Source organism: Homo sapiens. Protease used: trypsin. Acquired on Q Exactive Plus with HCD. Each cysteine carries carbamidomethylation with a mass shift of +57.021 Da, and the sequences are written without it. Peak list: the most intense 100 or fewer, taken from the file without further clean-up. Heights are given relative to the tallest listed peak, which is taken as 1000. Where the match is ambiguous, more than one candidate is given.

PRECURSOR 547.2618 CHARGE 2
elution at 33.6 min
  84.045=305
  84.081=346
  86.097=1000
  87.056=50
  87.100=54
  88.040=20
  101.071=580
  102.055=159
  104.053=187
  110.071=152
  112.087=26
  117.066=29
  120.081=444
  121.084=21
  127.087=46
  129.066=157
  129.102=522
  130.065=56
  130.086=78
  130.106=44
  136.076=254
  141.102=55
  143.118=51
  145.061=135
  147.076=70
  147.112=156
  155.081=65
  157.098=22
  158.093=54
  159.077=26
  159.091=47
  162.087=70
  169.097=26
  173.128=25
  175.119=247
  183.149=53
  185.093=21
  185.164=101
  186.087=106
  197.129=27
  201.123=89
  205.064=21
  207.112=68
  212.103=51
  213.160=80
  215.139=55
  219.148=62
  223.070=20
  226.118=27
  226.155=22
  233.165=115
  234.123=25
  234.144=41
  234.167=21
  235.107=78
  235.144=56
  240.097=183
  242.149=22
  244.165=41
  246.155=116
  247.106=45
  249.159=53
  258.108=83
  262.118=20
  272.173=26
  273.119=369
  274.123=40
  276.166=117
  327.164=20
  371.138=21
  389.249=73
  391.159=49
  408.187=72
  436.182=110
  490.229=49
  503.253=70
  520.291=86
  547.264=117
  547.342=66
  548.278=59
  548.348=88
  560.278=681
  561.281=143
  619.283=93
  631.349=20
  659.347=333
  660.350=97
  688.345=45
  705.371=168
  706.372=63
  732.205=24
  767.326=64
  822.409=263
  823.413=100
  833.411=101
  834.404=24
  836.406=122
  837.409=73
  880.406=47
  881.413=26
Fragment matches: 84.045 = imm E-18, 86.097 = imm L/I, 87.100 = imm L/I 13C, 101.071 = imm Q, 102.055 = a1, 104.053 = imm M, 112.087 = imm R-17, 158.093 = y1-17, 175.119 = y1, 240.097 = b2-18, 258.108 = b2, 276.166 = y2, 371.138 = b3-18, 389.249 = y3, 520.291 = y4, 688.345 = y6-17, 705.371 = y6, 706.372 = y6 13C, 836.406 = y7, 837.409 = y7 13C
Suggested sequence: EQMGQMLTR (0.99)
Modified residues: none
Error: +3.1 ppm
Matched intensity: 33%
Cleavages seen: 6 of 8
Protein: Transcriptional regulator QRICH1 (QRICH1, Q2TAL8)
Location: 748-756
Protein's organism: Homo sapiens